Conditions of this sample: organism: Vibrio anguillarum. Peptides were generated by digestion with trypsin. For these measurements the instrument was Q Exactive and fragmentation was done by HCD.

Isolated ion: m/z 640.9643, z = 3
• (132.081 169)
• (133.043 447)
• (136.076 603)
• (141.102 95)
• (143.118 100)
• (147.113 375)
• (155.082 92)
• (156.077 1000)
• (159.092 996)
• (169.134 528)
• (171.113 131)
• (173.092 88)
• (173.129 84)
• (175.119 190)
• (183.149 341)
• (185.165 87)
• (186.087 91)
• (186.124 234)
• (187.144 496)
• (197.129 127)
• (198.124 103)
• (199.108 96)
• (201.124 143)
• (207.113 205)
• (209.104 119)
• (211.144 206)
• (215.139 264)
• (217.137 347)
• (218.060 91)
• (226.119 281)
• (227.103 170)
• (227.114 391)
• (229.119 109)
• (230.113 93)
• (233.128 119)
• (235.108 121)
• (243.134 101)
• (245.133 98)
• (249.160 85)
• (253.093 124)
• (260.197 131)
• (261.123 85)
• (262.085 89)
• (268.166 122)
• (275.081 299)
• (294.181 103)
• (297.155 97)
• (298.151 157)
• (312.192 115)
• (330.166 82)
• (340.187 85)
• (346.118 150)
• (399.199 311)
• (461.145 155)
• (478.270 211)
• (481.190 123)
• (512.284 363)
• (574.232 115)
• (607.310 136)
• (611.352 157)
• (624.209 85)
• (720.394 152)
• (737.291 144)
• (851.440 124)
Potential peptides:
1. IDC(cam)GGAYIGGC(cam)WVLTAAH [99%]
Share of listed intensity explained: 43%
Bonds covered: 9 of 17
Precursor neutral mass: 1919.871 Da
Order taken from the database: I1-D2, C3-A6, I8-W12
Identified fragments:
| m/z | ion |
|---|---|
| 156.077 | y1 |
| 227.114 | y2 |
| 298.151 | y3 |
| 399.199 | y4 |
| 512.284 | y5 |
| 611.352 | y6 |
| 229.119 | b2 |
| 574.232 | b6 |
| 737.291 | b7 |
| 209.104 | y2-H2O |
| 201.124 | a2 |
| 186.087 | GGA internal |
| 275.081 | C(cam)GG internal |
| 346.118 | C(cam)GGA internal |
| 133.043 | immonium C(cam) |
| 136.076 | immonium Y |
| 159.092 | immonium W |